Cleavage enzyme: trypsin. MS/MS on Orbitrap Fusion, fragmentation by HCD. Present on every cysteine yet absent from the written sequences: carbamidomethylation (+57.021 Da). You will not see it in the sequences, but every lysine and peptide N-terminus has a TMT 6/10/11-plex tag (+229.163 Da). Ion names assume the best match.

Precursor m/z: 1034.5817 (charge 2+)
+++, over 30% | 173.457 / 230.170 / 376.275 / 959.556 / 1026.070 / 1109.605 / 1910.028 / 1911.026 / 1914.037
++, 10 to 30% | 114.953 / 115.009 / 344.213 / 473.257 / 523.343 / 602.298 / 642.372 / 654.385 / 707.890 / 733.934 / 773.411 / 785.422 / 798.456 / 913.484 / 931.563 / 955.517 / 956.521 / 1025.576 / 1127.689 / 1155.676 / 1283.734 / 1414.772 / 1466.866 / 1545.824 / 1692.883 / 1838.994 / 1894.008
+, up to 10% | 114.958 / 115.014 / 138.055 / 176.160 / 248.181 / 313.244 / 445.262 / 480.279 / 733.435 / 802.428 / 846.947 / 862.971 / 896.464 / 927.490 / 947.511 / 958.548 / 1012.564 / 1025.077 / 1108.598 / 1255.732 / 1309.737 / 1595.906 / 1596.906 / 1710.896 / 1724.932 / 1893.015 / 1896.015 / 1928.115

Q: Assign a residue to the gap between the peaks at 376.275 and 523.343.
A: The spacing of 147.068 matches phenylalanine (F), whose residue mass is 147.068.

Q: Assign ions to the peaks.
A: 376.275 y1 +K, 523.343 y2 +F, 654.385 y3 +M, 785.422 y4 +M, 913.484 y5 +Q, 1109.605 y7 +PV, 1466.866 y8 +K, 733.934 y8++, 1595.906 y9 +E, 798.456 y9++, 1724.932 y10 +E, 862.971 y10++, 344.213 b1 +N, 473.257 b2 +E, 602.298 b3 +E, 959.556 b4 +K, 1155.676 b6 +PV, 1283.734 b7 +Q, 642.372 b7++, 1414.772 b8 +M, 707.890 b8++, 1545.824 b9 +M, 773.411 b9++, 1692.883 b10 +F, 846.947 b10++, 896.464 y5-NH3, 445.262 a2, 931.563 a4, 1127.689 a6, 1255.732 a7, 1025.576 precursor-H2O++, 1026.070 precursor-NH3++, 230.170 whole tag, 1596.906 y9 M+1

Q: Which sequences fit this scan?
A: NEEKPVQMMFK
Reliability: 99%

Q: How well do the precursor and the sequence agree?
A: Expected m/z 1034.5805; deviation +1.1 ppm.

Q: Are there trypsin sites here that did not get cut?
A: Zero.